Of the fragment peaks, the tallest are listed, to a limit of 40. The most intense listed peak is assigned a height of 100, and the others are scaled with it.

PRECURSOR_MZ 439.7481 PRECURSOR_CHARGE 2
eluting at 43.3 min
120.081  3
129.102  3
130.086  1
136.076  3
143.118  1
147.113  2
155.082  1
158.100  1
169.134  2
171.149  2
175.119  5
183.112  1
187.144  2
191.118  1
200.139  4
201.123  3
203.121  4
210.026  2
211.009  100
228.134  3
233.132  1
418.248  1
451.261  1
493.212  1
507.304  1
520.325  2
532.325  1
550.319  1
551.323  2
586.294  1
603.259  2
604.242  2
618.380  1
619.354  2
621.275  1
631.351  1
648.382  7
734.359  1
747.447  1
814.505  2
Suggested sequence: MVQVVFR (strong, 90%)
PTMs: none | Mass error: -3.1 ppm | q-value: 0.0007 | Source protein: Lysophosphatidic acid phosphatase type 6 (Acp6, Q8BP40) | Position in protein: 45-51 | Taxon: Mus musculus | Precursor neutral mass: 877.482 Da | Residues the ladder does not order: V4-F6
Peak assignments: [(648.382, "y5"), (175.119, "y1"), (203.121, "a2"), (120.081, "imm. F"), (520.325, "y4"), (747.447, "y6"), (631.351, "y5-NH3")]

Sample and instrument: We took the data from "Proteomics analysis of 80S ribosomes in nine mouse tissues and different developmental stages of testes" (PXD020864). The origin of the sample is Mus musculus. Digestion was done with trypsin. Spectra from Orbitrap Fusion Lumos, fragmentation method HCD.